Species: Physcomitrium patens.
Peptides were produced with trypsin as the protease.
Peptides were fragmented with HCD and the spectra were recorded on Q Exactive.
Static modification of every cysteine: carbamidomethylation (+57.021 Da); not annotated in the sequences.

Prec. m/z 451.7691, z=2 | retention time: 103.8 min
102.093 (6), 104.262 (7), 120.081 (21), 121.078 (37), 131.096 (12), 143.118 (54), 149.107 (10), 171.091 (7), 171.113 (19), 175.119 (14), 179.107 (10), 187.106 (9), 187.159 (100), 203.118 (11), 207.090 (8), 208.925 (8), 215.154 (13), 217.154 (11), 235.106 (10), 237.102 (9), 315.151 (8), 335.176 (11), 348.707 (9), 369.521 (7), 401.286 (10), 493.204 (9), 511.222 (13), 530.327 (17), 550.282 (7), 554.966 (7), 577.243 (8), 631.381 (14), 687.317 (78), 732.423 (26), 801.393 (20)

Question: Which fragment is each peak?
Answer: 143.118 is a2; 732.423 is y6; 171.113 is b2; 530.327 is y4; 175.119 is y1; 631.381 is y5; 401.286 is y3

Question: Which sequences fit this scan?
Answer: GLTTEILR
Certainty: secure
Also possible: none